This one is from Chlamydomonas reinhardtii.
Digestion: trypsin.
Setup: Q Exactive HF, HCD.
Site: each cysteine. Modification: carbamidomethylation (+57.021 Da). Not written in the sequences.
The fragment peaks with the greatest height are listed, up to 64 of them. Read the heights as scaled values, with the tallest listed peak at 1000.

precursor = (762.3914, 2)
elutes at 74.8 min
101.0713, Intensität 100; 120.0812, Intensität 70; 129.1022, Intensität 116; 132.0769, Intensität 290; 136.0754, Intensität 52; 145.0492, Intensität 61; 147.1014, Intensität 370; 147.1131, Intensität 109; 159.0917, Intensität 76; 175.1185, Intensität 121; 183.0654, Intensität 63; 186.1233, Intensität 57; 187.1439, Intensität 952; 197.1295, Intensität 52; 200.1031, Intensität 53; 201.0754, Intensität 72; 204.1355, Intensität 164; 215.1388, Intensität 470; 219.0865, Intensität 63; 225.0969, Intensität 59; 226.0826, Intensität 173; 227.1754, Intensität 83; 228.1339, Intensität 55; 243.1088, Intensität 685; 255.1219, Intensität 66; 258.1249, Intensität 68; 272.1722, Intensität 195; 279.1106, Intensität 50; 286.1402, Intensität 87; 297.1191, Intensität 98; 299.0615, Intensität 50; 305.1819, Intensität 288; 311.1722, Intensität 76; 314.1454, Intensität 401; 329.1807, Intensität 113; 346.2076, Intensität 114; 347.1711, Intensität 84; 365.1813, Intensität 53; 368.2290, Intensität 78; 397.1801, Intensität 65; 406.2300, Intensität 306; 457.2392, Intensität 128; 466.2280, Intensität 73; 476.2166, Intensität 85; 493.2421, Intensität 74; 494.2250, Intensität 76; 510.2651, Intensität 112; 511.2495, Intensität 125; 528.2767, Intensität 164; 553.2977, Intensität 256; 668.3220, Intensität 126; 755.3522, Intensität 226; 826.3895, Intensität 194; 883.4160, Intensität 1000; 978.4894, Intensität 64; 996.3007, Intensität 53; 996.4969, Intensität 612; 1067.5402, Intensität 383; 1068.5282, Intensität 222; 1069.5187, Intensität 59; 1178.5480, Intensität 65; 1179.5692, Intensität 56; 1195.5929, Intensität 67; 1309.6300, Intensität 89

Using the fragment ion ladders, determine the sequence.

A precursor at m/z 762.3914 with charge 2+ means a neutral mass of 1522.768 Da.

Take water plus a proton (19.018) as the start and read the y series from the C-terminus:
y1 147.1131: +128.0953 = K
y2 204.1355: +57.0224 = G
y3 305.1819: +101.0464 = T
y4 406.2300: +101.0481 = T
y5 553.2977: +147.0677 = F
y6 668.3220: +115.0243 = D
y7 755.3522: +87.0302 = S
y8 826.3895: +71.0373 = A
y9 883.4160: +57.0265 = G
y10 996.4969: +113.0809 = L/I
y11 1067.5402: +71.0433 = A
y12 1195.5929: +128.0527 = Q
y13 1309.6300: +114.0371 = N
Gap between the last y ion and the whole peptide (MH+): 214.15 = a gap that could be L/I + T

b series, N-terminal residue first, counted from a proton (1.007):
b2 215.1388: +214.1315 = a gap that could be L/I + T
b3 329.1807: +114.0419 = N
b4 457.2392: +128.0585 = Q
b5 528.2767: +71.0375 = A

Partial sequence: <gap 214.1315>NQALGASDFTTGK. Any L could be I.

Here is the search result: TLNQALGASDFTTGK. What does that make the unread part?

TL weighs 214.132, for the gap of 214.1315.
The peptide's calculated mass is 1522.763 Da.

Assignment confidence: 0.99
What each peak is: 147.1131 -> y1, 204.1355 -> y2, 305.1819 -> y3, 406.2300 -> y4, 553.2977 -> y5, 668.3220 -> y6, 755.3522 -> y7, 826.3895 -> y8, 883.4160 -> y9, 996.4969 -> y10, 1067.5402 -> y11, 1195.5929 -> y12, 1309.6300 -> y13, 215.1388 -> b2, 329.1807 -> b3, 457.2392 -> b4, 528.2767 -> b5, 129.1022 -> y1-H2O, 186.1233 -> y2-H2O, 978.4894 -> y10-H2O, 197.1295 -> b2-H2O, 311.1722 -> b3-H2O, 510.2651 -> b5-H2O, 511.2495 -> b5-NH3, 187.1439 -> a2, 200.1031 -> int. QA, 228.1339 -> int. LN, 243.1088 -> int. NQ, 314.1454 -> int. NQA, 101.0713 -> imm(Q), 120.0812 -> imm(F)